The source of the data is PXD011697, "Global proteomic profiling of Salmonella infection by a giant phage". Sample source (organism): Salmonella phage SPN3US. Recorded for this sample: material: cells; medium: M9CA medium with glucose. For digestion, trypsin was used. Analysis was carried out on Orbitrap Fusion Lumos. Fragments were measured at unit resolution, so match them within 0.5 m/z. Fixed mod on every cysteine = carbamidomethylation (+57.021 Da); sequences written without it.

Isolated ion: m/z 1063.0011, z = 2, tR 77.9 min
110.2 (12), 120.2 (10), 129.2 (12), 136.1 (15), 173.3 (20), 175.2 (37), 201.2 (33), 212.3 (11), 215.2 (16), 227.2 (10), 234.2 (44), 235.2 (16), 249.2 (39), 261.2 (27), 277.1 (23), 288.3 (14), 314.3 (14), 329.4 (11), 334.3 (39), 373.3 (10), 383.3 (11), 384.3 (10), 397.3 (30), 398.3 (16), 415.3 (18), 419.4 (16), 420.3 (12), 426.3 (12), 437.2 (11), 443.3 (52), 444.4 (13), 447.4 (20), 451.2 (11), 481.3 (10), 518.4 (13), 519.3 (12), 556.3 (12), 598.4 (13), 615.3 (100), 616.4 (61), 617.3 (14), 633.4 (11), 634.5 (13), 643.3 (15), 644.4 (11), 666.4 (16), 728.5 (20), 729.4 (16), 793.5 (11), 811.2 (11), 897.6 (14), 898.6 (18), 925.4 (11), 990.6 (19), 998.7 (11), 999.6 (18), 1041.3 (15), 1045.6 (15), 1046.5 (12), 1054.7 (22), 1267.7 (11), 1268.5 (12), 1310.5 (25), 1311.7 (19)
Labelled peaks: [(175.2, "y1"), (443.3, "y4"), (556.3, "y5"), (643.3, "y6"), (277.1, "b2"), (334.3, "b3"), (447.4, "b4"), (518.4, "b5"), (633.4, "b6"), (793.5, "b7"), (426.3, "y4-17"), (999.6, "y9-17"), (615.3, "b6-18"), (249.2, "a2"), (419.4, "a4"), (110.2, "Imm-H"), (444.4, "y4 13C")]
Likeliest peptide: [Delta:H(2)C(2)]-IHGLADCMQGEMISLPGNR - fairly confident, 85% / something unlisted - doubtful, 15%
Matched intensity: 36% | Bond coverage: 10 of 18 | Order taken from the database: I1-H2, M8-I13, P16-N18